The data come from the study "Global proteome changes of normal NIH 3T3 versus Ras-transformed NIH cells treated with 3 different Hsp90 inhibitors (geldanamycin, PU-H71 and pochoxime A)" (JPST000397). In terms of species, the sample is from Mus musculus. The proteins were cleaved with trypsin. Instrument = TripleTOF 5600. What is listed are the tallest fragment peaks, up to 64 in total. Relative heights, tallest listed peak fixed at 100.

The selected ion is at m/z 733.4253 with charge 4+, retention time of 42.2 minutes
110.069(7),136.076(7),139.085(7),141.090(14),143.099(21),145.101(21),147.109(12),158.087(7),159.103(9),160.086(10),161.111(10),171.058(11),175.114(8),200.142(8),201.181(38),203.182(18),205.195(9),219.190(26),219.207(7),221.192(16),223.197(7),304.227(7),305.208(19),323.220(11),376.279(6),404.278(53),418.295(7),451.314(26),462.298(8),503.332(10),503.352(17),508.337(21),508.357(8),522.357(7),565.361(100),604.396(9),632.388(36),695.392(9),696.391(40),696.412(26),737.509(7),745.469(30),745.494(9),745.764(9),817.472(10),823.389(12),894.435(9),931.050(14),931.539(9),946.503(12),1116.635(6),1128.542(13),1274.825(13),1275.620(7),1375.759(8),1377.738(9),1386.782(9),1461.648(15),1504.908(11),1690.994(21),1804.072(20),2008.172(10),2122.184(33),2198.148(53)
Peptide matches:
1. (itraq8)-VVELPK(itraq8)TEEGLGFNIMGGK(itraq8), confident, 99%
PTMs: an iTRAQ 8-plex tag on the N-terminus, an iTRAQ 8-plex tag on K6 and an iTRAQ 8-plex tag on K19 | Formula: C111[13C]21H220N31[15N]3O37S | Precursor mass error: +0.2 ppm | Backbone bonds with an ion: 16 of 18 | Source protein: Protein lin-7 homolog C (Lin7c, O88952) | Protein positions: 93-111 | Taxon: Mus musculus
Ions assigned: cleaved tag (305.208), a1 (376.279), b1 (404.278), y1 (451.314), b2 (503.352), y2 (508.337), y3 (565.361), a3 (604.396), b3 (632.388), y4 (696.391), b4 (745.469), b9++ (817.472), b12++ (931.050), b6 (1274.825), b8 (1504.908), b10 (1690.994), b11 (1804.072), b13 (2008.172), b14 (2122.184)